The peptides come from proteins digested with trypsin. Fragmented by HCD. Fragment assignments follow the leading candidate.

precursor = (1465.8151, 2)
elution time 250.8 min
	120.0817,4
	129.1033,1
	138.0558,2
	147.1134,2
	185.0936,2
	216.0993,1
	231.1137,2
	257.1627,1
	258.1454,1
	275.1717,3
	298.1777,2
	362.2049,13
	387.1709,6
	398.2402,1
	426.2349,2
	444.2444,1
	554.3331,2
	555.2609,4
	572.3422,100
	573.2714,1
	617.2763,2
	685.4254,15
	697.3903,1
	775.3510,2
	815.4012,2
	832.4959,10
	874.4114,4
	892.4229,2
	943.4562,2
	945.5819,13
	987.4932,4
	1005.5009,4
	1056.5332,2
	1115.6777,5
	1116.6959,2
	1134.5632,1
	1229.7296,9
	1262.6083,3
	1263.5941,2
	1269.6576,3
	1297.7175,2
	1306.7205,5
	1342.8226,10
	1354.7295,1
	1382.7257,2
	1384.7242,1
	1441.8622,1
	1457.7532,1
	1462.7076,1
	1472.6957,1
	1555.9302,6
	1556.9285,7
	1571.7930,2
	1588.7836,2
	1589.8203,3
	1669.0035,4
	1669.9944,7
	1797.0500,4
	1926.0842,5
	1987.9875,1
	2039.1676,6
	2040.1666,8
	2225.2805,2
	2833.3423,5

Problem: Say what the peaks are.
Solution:
| m/z | ion |
|---|---|
| 120.08 | imm F |
| 129.10 | y1-H2O |
| 147.11 | y1 |
| 185.09 | int PS |
| 216.10 | int SQ |
| 231.11 | b2-H2O |
| 257.16 | y2-H2O |
| 258.15 | y2-NH3 |
| 275.17 | y2 |
| 298.18 | int PLS |
| 362.20 | y3 |
| 387.17 | int APSM |
| 398.24 | int INGI |
| 426.23 | int PLSQ |
| 554.33 | y5-H2O |
| 572.34 | y5 |
| 573.27 | int PSMASV |
| 617.28 | b6-H2O |
| 685.43 | y6 |
| 775.35 | b8-H2O |
| 832.50 | y7 |
| 874.41 | b9-H2O |
| 892.42 | b9 |
| 945.58 | y8 |
| 987.49 | b10-H2O |
| 1005.50 | b10 |
| 1115.68 | y10 |
| 1134.56 | b11 |
| 1229.73 | y11 |
| 1262.61 | b12 |
| 1297.72 | y24-NH3++ |
| 1342.82 | y12 |
| 1441.86 | y13 |
| 1472.70 | b14-NH3 |
| 1555.93 | y14 |
| 1556.93 | y14 M+1 |
| 1571.79 | b15-NH3 |
| 1588.78 | b15 |
| 1669.00 | y15 |
| 1669.99 | y15 M+1 |
| 1797.05 | y16 |
| 1926.08 | y17 |
| 2039.17 | y18 |
| 2040.17 | y18 M+1 |
| 2225.28 | y20 |

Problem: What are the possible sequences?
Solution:
1. FTAPSMASVLEQLNVINGILFIPLSQK - 0.99